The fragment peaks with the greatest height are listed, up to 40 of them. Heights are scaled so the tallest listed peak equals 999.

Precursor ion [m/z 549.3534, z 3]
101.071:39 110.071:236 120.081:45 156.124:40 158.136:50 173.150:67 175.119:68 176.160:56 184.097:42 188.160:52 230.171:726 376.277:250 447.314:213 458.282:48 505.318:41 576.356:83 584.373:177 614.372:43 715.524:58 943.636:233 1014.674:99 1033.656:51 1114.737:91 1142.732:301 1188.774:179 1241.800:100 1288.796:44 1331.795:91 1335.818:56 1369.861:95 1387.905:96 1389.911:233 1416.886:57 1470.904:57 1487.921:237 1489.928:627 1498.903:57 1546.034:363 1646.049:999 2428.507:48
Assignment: (tmt)-K(succ)GVVK(tmt)AEK(tmt) (0.40)
Explained peaks: 376.277 y1+; 505.318 y2+; 576.356 y3+; 1188.774 y7+; 458.282 b1+; 614.372 b3+; 1014.674 y5-H2O+; 1646.049 precursor+; 230.171 whole tag

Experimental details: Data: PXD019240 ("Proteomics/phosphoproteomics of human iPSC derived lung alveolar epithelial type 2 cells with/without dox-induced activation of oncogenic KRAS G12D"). Sample organism: Homo sapiens. Conditions of this sample: strain: iPSC line with NKX2-1 GFP and SFTPC tdTomato reporters; material: iPSC-derived alveolar epithelial type 2 cells; genotype: doxycycline-inducible KRAS G12D in AAVS1; extract: whole proteome; tmt mix: doxycycline vs vehicle. Proteolysis was carried out with trypsin. Spectrometer: Q Exactive HF-X. Charge deconvolution was applied to those fragments whose charge was readable.